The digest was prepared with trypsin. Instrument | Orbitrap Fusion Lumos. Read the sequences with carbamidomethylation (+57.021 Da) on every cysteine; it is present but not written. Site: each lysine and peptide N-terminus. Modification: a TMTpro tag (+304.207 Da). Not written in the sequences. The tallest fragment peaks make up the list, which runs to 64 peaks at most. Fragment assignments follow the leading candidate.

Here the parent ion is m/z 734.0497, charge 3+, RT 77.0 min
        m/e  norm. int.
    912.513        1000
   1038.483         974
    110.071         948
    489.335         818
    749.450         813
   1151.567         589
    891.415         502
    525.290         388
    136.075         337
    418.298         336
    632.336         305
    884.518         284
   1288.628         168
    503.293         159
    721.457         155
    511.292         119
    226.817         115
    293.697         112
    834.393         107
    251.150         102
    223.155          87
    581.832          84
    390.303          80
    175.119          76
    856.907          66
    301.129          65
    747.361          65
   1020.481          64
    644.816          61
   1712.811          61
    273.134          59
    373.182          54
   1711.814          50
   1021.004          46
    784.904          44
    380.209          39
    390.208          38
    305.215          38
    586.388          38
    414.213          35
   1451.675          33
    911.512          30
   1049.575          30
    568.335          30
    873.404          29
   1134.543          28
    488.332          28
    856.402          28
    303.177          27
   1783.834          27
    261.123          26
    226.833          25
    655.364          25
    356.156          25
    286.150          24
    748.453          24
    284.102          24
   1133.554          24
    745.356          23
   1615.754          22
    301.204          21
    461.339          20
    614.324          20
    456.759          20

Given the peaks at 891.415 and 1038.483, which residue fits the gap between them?
Measured gap 147.068 versus residue mass 147.068: a match to phenylalanine (F).

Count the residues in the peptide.
Peptide length = 16 residues.

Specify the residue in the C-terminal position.
That is arginine (R).

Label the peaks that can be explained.
175.119	y1
303.177	y2
390.208	y3
503.293	y4
632.336	y5
747.361	y6
834.393	y7
891.415	y8
1038.483	y9
1151.567	y10
1288.628	y11
644.816	y11 2+
1711.814	y14
856.402	y14 2+
418.298	b1
489.335	b2
586.388	b3
749.450	b4
912.513	b5
1049.575	b6
525.290	b6 2+
581.832	b7 2+
655.364	b8 2+
784.904	b11 2+
286.150	y2-NH3
373.182	y3-NH3
614.324	y5-H2O
873.404	y8-H2O
1020.481	y9-H2O
1133.554	y10-H2O
1134.543	y10-NH3
390.303	a1
461.339	a2
721.457	a4
884.518	a5
223.155	int(HL-CO)
251.150	int(HL)
261.123	int(PY)
273.134	int(YH-CO)
301.129	int(YH)
414.213	int(YHL)
110.071	H immonium
136.075	Y immonium
305.215	intact tag
1712.811	y14 iso1

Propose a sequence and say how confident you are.
1) IAPYYHLFGSDELSQR - confident